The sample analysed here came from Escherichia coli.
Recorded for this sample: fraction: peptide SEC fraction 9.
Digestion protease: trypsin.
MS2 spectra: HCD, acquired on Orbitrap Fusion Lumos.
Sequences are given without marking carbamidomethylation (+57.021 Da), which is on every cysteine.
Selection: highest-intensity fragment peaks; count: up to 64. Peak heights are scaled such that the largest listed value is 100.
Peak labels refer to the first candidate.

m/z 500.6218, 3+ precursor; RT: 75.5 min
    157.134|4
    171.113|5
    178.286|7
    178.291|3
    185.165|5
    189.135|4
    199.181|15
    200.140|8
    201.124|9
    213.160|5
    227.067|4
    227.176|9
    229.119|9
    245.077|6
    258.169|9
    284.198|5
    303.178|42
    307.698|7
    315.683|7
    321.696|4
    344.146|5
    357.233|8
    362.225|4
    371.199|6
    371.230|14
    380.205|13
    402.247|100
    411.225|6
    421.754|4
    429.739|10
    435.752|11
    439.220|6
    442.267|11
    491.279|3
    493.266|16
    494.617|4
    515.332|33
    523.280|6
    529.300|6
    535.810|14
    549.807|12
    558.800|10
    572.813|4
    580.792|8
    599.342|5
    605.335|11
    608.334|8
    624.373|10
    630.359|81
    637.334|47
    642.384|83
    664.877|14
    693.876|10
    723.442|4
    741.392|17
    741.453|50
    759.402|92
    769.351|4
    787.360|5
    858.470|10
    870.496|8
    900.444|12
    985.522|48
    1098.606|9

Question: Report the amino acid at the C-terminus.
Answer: Arginine, written R.

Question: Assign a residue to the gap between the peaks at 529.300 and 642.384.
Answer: The residue mass of leucine or isoleucine (L/I) is 113.084, which matches the gap of 113.084.

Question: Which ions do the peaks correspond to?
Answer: 185.17 (int LV-CO), 189.14 (y1), 200.14 (b2), 201.12 (int SL), 213.16 (int LV), 227.07 (int ED-H2O), 229.12 (int VE), 245.08 (int ED), 258.17 (y4++), 303.18 (y2), 315.68 (y5++), 321.70 (b6++), 344.15 (int VED), 362.23 (b7-H2O++), 371.20 (y6-H2O++), 371.23 (b7++), 380.21 (y6++), 402.25 (y3), 429.74 (y7++), 435.75 (b8++), 442.27 (b4), 493.27 (b9++), 494.62 (parent-H2O+++), 515.33 (y4), 529.30 (b5), 549.81 (b10++), 599.34 (b11++), 624.37 (b6-H2O), 630.36 (y5), 642.38 (b6), 723.44 (b7-H2O), 741.39 (y6-H2O), 741.45 (b7), 759.40 (y6), 858.47 (y7), 870.50 (b8), 985.52 (b9), 1098.61 (b10)

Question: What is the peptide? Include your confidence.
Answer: AKLESLVEDLVNR(me), highly likely

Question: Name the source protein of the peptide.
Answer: Chaperone protein DnaK (dnaK, P0A6Z0), residues 303 to 315.

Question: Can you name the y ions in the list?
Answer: y1, y2, y3, y4, y5, y6 and y7.

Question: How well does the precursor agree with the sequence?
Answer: Calculation gives m/z 500.6191, hence an error of +5.4 ppm.